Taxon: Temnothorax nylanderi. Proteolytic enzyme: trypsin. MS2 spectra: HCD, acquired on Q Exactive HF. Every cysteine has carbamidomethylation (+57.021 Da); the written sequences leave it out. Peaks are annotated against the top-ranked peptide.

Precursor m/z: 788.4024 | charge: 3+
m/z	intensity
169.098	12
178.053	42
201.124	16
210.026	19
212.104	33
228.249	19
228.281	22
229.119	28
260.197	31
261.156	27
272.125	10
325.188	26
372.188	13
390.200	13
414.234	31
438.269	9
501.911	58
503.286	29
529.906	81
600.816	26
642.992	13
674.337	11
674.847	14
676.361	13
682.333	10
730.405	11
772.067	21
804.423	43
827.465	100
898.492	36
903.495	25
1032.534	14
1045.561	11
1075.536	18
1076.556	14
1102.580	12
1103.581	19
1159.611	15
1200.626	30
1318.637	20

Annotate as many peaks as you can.
261.156 = y2; 390.200 = y3; 503.286 = y4; 730.405 = y6; 827.465 = y7; 414.234 = y7²⁺; 898.492 = y8; 1045.561 = y9; 1102.580 = y10; 1159.611 = y11; 804.423 = b8; 903.495 = b9; 1075.536 = b11; 1318.637 = b14; 372.188 = y3-H2O; 169.098 = internal-AP; 201.124 = internal-LD-CO; 212.104 = internal-PN; 229.119 = internal-LD; 272.125 = internal-VGD; 325.188 = internal-PNI; 438.269 = internal-PNIL

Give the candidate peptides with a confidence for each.
KFGLDATAVGDEGGFAPNILENK
Assignment confidence: 99%
Runners-up: none found

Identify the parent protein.
Enolase (LOC112467882, A0A6J1RE45, Temnothorax curvispinosus), residues 234 to 256; the same sequence is also encoded elsewhere (other genes: 1).

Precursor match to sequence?
Expected m/z 788.4008; deviation +2.1 ppm.

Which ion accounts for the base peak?
m/z 827.465, ion y7, the last 7 residues (PNILENK), charge 1+.

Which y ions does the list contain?
y2, y3, y4, y6, y7, y8, y9, y10 and y11.